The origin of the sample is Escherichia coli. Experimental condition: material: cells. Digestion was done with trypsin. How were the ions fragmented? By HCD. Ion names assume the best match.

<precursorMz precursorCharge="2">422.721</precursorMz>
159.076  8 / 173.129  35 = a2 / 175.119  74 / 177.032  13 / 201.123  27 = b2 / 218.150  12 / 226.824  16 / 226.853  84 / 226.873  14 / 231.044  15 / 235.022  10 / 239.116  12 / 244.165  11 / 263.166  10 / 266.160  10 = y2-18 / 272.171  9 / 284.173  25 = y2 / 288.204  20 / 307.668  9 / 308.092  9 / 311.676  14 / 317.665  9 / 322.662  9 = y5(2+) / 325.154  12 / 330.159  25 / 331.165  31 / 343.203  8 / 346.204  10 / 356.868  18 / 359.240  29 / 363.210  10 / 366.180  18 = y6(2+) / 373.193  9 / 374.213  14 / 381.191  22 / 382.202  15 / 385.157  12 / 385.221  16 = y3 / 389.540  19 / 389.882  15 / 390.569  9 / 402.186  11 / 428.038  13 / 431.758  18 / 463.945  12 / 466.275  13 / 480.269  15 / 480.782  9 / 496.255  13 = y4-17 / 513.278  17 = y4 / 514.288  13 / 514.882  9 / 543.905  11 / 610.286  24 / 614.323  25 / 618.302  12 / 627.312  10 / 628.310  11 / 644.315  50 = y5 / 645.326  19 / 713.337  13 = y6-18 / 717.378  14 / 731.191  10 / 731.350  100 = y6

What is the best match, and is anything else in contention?
LSMQTHK, near certain, 99%

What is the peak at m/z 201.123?
m/z 201.123 is identified as b2, representing the first 2 residues (LS), charge 1+.

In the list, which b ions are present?
b2.

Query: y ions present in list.
y2, y3, y4, y5 and y6.

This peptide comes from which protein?
7-carboxy-7-deazaguanine synthase (queE, P64555), residues 212 to 218.